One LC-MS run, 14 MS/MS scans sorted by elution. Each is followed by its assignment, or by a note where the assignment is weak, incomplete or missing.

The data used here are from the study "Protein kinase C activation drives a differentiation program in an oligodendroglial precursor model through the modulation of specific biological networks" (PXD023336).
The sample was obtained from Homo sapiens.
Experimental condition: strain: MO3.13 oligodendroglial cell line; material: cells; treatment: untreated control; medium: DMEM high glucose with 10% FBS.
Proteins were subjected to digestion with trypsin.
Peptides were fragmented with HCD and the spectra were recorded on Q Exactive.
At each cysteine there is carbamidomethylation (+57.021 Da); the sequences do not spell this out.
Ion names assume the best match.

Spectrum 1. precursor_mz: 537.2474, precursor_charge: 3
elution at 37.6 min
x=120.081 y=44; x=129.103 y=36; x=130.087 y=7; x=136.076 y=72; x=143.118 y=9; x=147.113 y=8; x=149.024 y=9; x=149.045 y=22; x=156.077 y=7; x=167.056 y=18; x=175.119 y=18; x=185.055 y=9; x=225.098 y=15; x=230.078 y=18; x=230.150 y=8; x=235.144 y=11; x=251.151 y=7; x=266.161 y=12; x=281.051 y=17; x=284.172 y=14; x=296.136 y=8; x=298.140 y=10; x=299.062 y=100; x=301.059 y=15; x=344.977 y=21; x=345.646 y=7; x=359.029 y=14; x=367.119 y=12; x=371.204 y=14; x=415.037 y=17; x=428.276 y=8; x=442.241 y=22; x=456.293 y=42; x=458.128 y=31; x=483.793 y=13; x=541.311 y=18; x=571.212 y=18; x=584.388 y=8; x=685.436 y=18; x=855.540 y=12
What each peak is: 147.113 is y1 +K | 284.172 is y2 +H | 371.204 is y3 +S | 442.241 is y4 +A | 541.311 is y5 +V | 458.128 is b3 +CCH | 571.212 is b4 +L | 129.103 is y1-H2O | 130.087 is y1-NH3 | 266.161 is y2-H2O | 296.136 is int ASH | 120.081 is imm F | 136.076 is imm Y
Best candidate: CCHLFSTYVASHK, probability 0.99
Mods: only the fixed ones | Formula: C70H104N20O20S2 | Calculated mass: 1608.7177 Da | Precursor mass error: +1.6 ppm | Intensity explained: 40% | Organism: Homo sapiens | Residues whose order the peaks leave open: C1-H3, F5-Y8

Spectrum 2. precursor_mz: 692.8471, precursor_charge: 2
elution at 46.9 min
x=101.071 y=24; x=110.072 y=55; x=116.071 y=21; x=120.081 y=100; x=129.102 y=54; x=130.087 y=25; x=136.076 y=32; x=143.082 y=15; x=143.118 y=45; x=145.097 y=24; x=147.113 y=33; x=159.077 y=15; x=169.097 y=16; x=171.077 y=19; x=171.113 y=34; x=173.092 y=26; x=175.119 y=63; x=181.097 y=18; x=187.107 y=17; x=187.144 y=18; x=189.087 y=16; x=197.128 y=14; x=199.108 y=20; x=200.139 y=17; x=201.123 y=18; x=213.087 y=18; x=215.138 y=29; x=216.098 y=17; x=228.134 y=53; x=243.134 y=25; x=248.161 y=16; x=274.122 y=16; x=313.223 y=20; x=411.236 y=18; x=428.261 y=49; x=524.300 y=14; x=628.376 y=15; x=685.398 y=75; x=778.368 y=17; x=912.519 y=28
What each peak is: 175.119 is y1 +R | 201.123 is b2 +LS | 101.071 is imm Q
Best candidate: LSPEQEGQLMPR, probability 0.50

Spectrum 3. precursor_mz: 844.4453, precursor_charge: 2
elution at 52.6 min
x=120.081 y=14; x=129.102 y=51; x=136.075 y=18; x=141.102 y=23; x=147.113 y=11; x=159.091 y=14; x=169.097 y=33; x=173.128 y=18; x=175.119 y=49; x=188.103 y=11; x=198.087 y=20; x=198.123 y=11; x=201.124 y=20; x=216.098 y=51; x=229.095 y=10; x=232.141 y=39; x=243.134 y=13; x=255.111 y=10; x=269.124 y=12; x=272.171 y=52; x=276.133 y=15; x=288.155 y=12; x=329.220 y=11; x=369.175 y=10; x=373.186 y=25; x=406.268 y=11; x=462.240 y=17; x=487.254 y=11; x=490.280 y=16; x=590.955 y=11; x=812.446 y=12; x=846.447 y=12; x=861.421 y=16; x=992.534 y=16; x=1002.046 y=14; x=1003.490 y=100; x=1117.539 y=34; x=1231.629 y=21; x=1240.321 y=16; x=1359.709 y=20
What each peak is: 175.119 is y1 +R | 490.280 is y4 +AML | 1003.490 is y9 | 1117.539 is y10 +N | 329.220 is b3 +KSL | 198.123 is b2-H2O
Best candidate: KSLELNPNNSTAMLR, probability 0.90
Mods: none | Formula: C70H122N22O24S | Calculated mass: 1686.8723 Da | Precursor mass error: +2.2 ppm | Intensity explained: 25% | Organism: Homo sapiens | Residues whose order the peaks leave open: K1-L3, E4-L5, P7-T11, A12-L14

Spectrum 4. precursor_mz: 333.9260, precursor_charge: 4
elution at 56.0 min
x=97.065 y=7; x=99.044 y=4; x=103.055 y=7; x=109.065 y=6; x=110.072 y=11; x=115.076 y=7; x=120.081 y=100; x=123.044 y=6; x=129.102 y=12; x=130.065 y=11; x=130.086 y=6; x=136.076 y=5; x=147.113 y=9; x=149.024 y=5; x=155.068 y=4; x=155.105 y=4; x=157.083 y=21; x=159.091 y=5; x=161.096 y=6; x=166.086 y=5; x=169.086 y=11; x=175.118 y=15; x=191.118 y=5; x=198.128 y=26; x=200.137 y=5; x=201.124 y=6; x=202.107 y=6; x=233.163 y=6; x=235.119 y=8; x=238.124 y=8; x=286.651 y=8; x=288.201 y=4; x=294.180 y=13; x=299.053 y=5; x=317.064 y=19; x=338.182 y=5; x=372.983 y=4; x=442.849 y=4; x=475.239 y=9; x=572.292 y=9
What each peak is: 175.118 is y1 +R | 338.182 is y2 +Y | 475.239 is y3 +H | 238.124 is y3²⁺ | 572.292 is y4 +P | 286.651 is y4²⁺ | 235.119 is int PH | 110.072 is imm H | 120.081 is imm F | 136.076 is imm Y | 159.091 is imm W
Best candidate: KDWLFAPHYR, probability 0.90
Mods: none | Formula: C65H89N17O14 | Calculated mass: 1331.6775 Da | Precursor mass error: -1.9 ppm | Intensity explained: 44% | Organism: Homo sapiens | Residues whose order the peaks leave open: K1-A6

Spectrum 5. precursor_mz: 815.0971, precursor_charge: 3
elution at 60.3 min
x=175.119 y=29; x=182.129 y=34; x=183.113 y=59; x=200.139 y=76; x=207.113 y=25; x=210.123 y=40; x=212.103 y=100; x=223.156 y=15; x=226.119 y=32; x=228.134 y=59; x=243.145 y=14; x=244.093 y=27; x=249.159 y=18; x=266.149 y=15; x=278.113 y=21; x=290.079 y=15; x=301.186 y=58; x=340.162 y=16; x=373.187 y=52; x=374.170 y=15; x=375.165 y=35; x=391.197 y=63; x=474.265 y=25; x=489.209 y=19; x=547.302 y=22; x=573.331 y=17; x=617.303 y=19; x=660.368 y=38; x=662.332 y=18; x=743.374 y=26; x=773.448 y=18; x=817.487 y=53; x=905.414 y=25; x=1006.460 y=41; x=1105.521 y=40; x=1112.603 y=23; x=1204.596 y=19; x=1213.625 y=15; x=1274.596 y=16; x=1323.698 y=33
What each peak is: 474.265 is y4 | 573.331 is y5 +V | 660.368 is y6 +S | 773.448 is y7 +I | 1112.603 is y10 +PNQ | 1323.698 is y12 +PN | 228.134 is b2 +QV | 391.197 is b3 +Y | 210.123 is b2-H2O | 373.187 is b3-H2O | 374.170 is b3-NH3 | 200.139 is a2 | 340.162 is int PNQ | 375.165 is int PNY | 489.209 is int PNYN | 617.303 is int PNYNK
Best candidate: QVYIPNYNKPNPNQISVNNVK, probability 0.90
Mods: none | Formula: C109H171N31O33 | Calculated mass: 2442.2656 Da | Precursor mass error: +1.6 ppm | Intensity explained: 43% | Organism: Homo sapiens | Residues whose order the peaks leave open: Q1-V2, I4-K9, P10-N11, P12-Q14, N18-K21

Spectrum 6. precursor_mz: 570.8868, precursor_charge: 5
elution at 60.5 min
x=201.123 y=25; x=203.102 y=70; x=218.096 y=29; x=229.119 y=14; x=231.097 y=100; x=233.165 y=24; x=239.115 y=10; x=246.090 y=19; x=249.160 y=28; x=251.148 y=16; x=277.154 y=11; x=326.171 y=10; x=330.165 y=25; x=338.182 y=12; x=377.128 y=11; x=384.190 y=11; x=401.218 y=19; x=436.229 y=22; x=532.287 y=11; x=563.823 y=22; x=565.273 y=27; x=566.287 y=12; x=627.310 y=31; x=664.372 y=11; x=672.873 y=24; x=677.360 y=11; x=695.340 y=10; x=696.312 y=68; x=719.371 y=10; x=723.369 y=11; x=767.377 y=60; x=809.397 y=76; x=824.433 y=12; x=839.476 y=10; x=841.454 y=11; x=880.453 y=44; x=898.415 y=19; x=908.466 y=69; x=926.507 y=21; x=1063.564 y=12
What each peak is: 839.476 is y7 | 926.507 is y8 +S | 1063.564 is y9 +H | 532.287 is y9²⁺ | 672.873 is y12²⁺ +PAL | 229.119 is b2 +VE | 330.165 is b3 +T | 201.123 is a2
Best candidate: VETVHCSACSVYIPALHSSVQQHLK, probability 0.90
Mods: only the fixed ones | Formula: C123H196N36O38S2 | Calculated mass: 2849.3953 Da | Precursor mass error: +0.8 ppm | Intensity explained: 14% | Organism: Homo sapiens | Residues whose order the peaks leave open: V1-E2, V4-I13, P14-L16, S19-K25

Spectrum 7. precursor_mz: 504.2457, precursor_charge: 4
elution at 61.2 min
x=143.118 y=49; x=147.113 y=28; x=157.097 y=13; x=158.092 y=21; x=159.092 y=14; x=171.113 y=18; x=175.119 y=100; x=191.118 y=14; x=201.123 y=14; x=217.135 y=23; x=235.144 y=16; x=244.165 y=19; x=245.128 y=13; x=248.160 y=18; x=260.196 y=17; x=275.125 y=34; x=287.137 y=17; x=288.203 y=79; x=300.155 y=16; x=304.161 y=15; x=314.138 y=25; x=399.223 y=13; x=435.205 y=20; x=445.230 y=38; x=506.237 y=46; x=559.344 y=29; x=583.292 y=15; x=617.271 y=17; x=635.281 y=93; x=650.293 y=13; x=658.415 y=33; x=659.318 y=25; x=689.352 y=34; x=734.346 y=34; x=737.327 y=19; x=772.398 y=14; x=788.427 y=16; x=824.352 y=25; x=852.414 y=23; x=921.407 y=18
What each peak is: 175.119 is y1 +R | 288.203 is y2 +L | 650.293 is y5 +SCD | 737.327 is y6 +S | 824.352 is y7 +S | 921.407 is y8 +P | 275.125 is b2 +HH | 445.230 is b4 +GI | 689.352 is b6 +PF | 852.414 is b7 +Y | 158.092 is y1-NH3 | 314.138 is b3-H2O
Best candidate: HHGIPFYVAAPSSSCDLR, probability 0.99
Mods: only the fixed ones | Formula: C89H132N26O26S | Calculated mass: 2012.9527 Da | Precursor mass error: +0.5 ppm | Intensity explained: 39% | Organism: Homo sapiens | Residues whose order the peaks leave open: G3-I4, P5-F6, V8-A10, S14-D16

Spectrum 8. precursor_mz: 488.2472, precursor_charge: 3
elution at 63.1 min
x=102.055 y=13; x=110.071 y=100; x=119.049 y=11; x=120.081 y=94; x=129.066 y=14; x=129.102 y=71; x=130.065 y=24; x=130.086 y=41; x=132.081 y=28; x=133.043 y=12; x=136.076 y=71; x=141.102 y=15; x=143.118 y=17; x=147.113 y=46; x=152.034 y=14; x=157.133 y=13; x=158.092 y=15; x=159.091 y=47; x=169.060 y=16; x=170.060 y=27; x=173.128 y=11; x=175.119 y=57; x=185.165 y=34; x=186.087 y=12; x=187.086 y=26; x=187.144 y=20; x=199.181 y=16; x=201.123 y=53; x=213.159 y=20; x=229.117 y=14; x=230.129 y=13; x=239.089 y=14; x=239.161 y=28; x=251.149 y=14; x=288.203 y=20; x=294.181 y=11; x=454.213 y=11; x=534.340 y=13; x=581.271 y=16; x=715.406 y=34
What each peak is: 147.113 is y1 +K | 294.181 is y2 +F | 454.213 is y3 +C | 186.087 is b2 +GQ | 129.102 is y1-H2O | 130.086 is y1-NH3 | 169.060 is b2-NH3 | 158.092 is a2 | 110.071 is imm H | 120.081 is imm F | 133.043 is imm C(cam)
Best candidate: GQNFHLVVNCFK, probability 0.90
Mods: only the fixed ones | Formula: C66H99N19O17S | Calculated mass: 1461.7187 Da | Precursor mass error: +0.7 ppm | Intensity explained: 38% | Organism: Homo sapiens | Residues whose order the peaks leave open: G1-Q2, N3-N9

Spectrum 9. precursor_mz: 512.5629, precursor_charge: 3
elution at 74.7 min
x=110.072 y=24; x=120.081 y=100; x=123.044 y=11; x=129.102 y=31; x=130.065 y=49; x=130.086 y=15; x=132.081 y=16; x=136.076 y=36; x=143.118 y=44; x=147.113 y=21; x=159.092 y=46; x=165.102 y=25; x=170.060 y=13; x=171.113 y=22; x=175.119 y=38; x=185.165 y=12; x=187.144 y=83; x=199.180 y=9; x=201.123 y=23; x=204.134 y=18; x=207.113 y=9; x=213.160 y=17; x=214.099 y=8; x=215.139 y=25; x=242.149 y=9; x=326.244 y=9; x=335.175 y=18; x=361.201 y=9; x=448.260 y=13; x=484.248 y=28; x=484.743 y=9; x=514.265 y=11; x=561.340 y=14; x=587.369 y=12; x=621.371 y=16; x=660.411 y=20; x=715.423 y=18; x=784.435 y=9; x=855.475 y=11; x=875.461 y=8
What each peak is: 147.113 is y1 +K | 129.102 is y1-H2O | 130.086 is y1-NH3 | 110.072 is imm H | 120.081 is imm F | 159.092 is imm W
Best candidate: WWDLDTQHCFK, probability 0.60

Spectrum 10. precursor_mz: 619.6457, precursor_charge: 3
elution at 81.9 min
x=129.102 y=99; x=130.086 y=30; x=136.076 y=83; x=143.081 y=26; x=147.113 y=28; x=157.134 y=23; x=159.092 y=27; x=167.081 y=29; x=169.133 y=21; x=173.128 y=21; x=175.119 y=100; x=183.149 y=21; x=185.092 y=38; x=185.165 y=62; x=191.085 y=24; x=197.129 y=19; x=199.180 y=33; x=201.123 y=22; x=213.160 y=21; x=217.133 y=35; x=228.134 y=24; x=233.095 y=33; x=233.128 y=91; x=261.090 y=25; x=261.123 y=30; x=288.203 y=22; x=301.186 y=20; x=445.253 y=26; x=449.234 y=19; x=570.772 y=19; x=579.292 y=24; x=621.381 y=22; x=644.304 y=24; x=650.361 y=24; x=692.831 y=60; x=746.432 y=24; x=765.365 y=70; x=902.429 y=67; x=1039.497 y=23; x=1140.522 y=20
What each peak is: 175.119 is y1 +R | 579.292 is y4 +QFE | 765.365 is y5 +W | 902.429 is y6 +H | 1039.497 is y7 +H | 1140.522 is y8 +T | 570.772 is y8²⁺ | 644.304 is y9²⁺ +F | 692.831 is y10²⁺ +P | 213.160 is b2 +VL | 185.165 is a2 | 233.128 is int PY-CO | 261.123 is int PY | 136.076 is imm Y | 159.092 is imm W
Best candidate: VLPYPFTHHWQFER, probability 0.99
Mods: none | Formula: C91H121N23O20 | Calculated mass: 1855.9158 Da | Precursor mass error: -0.3 ppm | Intensity explained: 50% | Organism: Homo sapiens | Residues whose order the peaks leave open: V1-L2, P3-Y4, Q11-E13

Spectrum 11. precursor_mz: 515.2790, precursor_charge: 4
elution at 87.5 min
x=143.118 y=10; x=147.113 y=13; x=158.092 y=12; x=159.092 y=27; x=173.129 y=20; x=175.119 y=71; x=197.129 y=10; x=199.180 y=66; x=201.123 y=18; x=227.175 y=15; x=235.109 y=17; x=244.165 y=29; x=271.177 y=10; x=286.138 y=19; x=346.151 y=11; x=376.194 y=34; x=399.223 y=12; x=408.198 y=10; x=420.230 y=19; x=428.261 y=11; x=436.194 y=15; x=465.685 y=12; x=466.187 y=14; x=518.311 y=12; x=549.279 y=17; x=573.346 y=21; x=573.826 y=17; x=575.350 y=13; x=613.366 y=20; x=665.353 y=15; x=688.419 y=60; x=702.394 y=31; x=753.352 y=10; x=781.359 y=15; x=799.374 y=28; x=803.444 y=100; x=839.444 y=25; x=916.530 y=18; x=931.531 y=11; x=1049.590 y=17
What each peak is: 175.119 is y1 +R | 573.346 is y4 +WVL | 702.394 is y5 +E | 420.230 is y6²⁺ +H | 1049.590 is y8 +PL | 573.826 is y9²⁺ +P | 201.123 is b2 +IS | 549.279 is b6 | 158.092 is y1-NH3 | 271.177 is y2-NH3 | 173.129 is a2 | 159.092 is imm W
Best candidate: ISGGPHISYPPLHEWVLR, probability 0.90
Mods: none | Formula: C97H144N26O24 | Calculated mass: 2057.0847 Da | Precursor mass error: +1.1 ppm | Intensity explained: 31% | Organism: Homo sapiens | Residues whose order the peaks leave open: I1-S2, G3-H6, I7-Y9, P11-L12, W15-L17
Another precursor seems to contribute: IIDGLLVMR (2+), giving 227.175 is b2 | 399.223 is b4 | 518.311 is y4 | 688.419 is y6 | 803.444 is y7 | 916.530 is y8

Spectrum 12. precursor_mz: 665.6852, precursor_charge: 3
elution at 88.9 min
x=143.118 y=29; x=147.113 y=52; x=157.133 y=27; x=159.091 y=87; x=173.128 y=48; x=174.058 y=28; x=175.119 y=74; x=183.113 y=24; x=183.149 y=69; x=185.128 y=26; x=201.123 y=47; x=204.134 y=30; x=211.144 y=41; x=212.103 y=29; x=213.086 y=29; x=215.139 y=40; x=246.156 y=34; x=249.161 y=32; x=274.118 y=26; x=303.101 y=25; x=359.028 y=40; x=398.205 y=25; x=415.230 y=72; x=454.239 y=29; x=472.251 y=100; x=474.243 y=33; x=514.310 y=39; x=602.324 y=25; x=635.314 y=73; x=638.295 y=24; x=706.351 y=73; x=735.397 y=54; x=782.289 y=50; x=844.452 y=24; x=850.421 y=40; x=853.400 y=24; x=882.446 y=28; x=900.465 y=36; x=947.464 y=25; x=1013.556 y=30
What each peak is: 147.113 is y1 +K | 204.134 is y2 +G | 415.230 is y4 +PN | 472.251 is y5 +G | 635.314 is y6 +Y | 706.351 is y7 +A | 900.465 is b8 | 1013.556 is b9 +I | 398.205 is y4-NH3
Best candidate: KLDIVEDSIYIAYGPNGK, probability 0.90
Mods: none | Formula: C91H143N21O29 | Calculated mass: 1994.0361 Da | Precursor mass error: -1.1 ppm | Intensity explained: 30% | Organism: Homo sapiens | Residues whose order the peaks leave open: K1-S8, Y10-I11, P15-N16

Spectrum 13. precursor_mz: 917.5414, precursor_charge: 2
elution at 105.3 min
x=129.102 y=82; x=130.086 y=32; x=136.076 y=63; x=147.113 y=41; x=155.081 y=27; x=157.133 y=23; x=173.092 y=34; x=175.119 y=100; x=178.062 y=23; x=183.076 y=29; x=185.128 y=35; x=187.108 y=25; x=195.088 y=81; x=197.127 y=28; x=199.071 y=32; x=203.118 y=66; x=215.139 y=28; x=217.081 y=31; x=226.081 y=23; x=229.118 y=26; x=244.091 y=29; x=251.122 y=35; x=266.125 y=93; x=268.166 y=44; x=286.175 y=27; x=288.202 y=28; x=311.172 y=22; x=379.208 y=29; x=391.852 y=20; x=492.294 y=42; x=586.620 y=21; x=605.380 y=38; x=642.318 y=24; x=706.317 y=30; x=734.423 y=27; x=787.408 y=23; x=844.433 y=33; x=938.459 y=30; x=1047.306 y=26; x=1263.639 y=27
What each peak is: 175.119 is y1 +R | 288.202 is y2 +L | 734.423 is y6 | 195.088 is b2 +GH | 266.125 is b3 +A | 379.208 is b4 +L | 492.294 is b5 +L | 605.380 is b6 +I
Best candidate: GHALLILRPEELGFLR, probability 0.99
Mods: none | Formula: C85H140N24O21 | Calculated mass: 1833.0625 Da | Precursor mass error: +3.1 ppm | Intensity explained: 30% | Organism: Homo sapiens | Residues whose order the peaks leave open: G1-H2, L7-E10, E11-F14

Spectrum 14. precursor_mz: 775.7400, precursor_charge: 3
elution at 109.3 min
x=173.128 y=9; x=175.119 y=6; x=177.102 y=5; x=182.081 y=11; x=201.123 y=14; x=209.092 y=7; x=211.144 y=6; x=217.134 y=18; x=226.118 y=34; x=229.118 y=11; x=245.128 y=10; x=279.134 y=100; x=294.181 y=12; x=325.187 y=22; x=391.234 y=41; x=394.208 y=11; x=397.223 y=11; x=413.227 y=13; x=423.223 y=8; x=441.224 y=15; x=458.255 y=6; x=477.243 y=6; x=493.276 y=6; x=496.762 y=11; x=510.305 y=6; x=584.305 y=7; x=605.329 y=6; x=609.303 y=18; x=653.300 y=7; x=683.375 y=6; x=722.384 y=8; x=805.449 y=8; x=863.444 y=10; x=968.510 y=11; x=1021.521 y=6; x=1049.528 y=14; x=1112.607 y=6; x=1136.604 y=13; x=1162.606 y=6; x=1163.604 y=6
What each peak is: 175.119 is y1 +R | 1049.528 is y18²⁺ | 968.510 is b16²⁺
Best candidate: NLLYIYPQSLNFANRQGSAR, probability 0.60